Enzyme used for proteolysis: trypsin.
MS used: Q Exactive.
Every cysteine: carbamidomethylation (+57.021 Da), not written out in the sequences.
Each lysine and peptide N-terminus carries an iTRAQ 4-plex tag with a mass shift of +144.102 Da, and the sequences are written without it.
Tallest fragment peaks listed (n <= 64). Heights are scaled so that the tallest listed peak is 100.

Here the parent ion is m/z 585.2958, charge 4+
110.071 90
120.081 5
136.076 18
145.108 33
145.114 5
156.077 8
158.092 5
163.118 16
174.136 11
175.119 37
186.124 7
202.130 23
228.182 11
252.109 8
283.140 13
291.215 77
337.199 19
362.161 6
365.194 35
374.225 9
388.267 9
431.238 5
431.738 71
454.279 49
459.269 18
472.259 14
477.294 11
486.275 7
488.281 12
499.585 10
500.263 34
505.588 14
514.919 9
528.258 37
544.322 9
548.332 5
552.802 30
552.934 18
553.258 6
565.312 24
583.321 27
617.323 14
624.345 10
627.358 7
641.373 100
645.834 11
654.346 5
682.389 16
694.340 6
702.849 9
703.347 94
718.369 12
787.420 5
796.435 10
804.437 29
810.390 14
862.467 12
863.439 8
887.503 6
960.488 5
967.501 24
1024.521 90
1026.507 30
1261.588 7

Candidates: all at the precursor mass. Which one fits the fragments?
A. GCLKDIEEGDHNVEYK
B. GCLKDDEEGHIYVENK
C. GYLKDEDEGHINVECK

(A)
The b and y ions that match come to 17 for A, 8 for B and 3 for C.

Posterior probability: 0.99
Matched peaks: 110.071 -> imm H; 136.076 -> imm Y; 145.108 -> tag ion; 174.136 -> a1+; 202.130 -> b1+; 252.109 -> internal HN; 291.215 -> y1+; 362.161 -> b2+; 374.225 -> b4++; 431.738 -> b5++; 454.279 -> y2+; 488.281 -> b6++; 514.919 -> b11+++; 552.802 -> b7++; 552.934 -> b12+++; 565.312 -> y3-H2O+; 583.321 -> y3+; 617.323 -> b8++; 645.834 -> b9++; 682.389 -> y4+; 694.340 -> b10-H2O++; 703.347 -> b10++; 796.435 -> y5+; 862.467 -> b5+